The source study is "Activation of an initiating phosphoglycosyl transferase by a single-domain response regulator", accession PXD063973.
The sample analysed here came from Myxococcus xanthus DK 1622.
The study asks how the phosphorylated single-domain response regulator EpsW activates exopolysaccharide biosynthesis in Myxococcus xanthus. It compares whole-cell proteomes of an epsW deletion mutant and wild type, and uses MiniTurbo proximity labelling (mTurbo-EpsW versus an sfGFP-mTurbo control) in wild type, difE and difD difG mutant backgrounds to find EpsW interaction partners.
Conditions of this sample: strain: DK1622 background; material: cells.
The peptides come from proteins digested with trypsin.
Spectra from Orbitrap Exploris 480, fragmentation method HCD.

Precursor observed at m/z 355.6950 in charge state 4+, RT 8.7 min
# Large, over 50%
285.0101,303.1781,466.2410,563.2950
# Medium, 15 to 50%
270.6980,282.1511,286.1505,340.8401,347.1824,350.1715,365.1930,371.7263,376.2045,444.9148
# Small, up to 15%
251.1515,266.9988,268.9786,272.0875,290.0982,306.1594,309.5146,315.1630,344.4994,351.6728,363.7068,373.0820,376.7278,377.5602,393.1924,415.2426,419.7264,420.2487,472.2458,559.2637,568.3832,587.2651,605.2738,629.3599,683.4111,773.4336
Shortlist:
- SSDTKKPLPYQR (0.99)
PTMs: none
Monoisotopic mass: 1418.7518 Da
Precursor mass error: -0.6 ppm
Intensity explained: 38%
Bonds covered: 6 of 11
From protein: Uridylate kinase (pyrH, Q1D1I1)
Position in protein: 2-13
Protein's organism: Myxococcus xanthus
Observed mass: 1418.751 Da
Peak identities: 272.0875 -> b3-H2O, 282.1511 -> y4²⁺, 286.1505 -> y2-NH3, 290.0982 -> b3, 303.1781 -> y2, 315.1630 -> b6-H2O²⁺, 377.5602 -> y9³⁺, 444.9148 -> y11³⁺, 466.2410 -> y3, 563.2950 -> y4, 773.4336 -> y6